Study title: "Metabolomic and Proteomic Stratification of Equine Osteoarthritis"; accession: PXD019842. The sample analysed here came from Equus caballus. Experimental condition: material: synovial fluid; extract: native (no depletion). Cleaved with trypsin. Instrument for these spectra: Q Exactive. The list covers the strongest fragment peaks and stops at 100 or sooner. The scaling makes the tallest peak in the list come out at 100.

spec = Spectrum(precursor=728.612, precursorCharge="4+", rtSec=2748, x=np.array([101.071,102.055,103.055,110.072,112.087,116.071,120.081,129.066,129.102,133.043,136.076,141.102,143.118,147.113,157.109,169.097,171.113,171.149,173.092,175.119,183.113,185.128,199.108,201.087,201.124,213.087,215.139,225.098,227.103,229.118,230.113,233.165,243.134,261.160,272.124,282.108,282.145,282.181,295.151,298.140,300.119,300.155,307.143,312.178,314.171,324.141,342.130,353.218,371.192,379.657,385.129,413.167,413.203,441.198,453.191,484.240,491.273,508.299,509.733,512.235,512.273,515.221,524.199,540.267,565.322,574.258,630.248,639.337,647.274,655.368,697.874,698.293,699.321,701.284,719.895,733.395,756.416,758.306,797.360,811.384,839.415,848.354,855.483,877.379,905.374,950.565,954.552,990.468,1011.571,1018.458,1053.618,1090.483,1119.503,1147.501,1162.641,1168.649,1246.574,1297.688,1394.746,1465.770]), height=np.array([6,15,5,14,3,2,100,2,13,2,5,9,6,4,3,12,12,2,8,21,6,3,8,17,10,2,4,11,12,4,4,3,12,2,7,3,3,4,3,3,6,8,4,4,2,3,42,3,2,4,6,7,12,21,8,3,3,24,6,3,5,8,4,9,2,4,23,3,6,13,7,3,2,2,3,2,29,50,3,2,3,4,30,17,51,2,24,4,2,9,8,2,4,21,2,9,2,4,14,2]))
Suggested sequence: (+57.02)-REGDDQFLEVAEAPEDVVVTFPVHR
Confidence in the match: 0.50
Also possible: RE(+57.02)GDDQFLEVAEAPEDVVVTFPVHR - 0.15; REGD(+57.02)DQFLEVAEAPEDVVVTFPVHR - 0.10
Too few site-determining ions to place the modification firmly.
Ions assigned (top candidate):
175.119 → y_1 +R
312.178 → y_2 +H
508.299 → y_4 +PV
655.368 → y_5 +F
756.416 → y_6 +T
855.483 → y_7 +V
954.552 → y_8 +V
1053.618 → y_9 +V
1168.649 → y_10 +D
1297.688 → y_11 +E
1394.746 → y_12 +P
697.874 → y_12++
1465.770 → y_13 +A
733.395 → y_13++
515.221 → b_4
630.248 → b_5 +D
758.306 → b_6 +Q
379.657 → b_6++
905.374 → b_7 +F
453.191 → b_7++
1018.458 → b_8 +L
509.733 → b_8++
1147.501 → b_9 +E
574.258 → b_9++
1246.574 → b_10 +V
157.109 → y_1-H2O
295.151 → y_2-NH3
491.273 → y_4-NH3
877.379 → a_7
990.468 → a_8
1119.503 → a_9
141.102 → internal AP-CO
143.118 → internal VA-CO
169.097 → internal AP
171.113 → internal VA
173.092 → internal AE-CO
183.113 → internal VT-H2O
199.108 → internal PE-CO
201.087 → internal AE
201.124 → internal VT
215.139 → internal LE-CO
227.103 → internal PE
229.118 → internal EV
233.165 → internal FL-CO
243.134 → internal LE
261.160 → internal FL
272.124 → internal AEA
282.145 → internal EVA-H2O
298.140 → internal EAP
300.155 → internal EVA
314.171 → internal DVV
342.130 → internal PED
371.192 → internal VAEA
413.167 → internal APED
441.198 → internal PEDV
540.267 → internal PEDVV
639.337 → internal PEDVVV
101.071 → imm. Q
102.055 → imm. E
110.072 → imm. H
112.087 → imm. R-NH3
120.081 → imm. F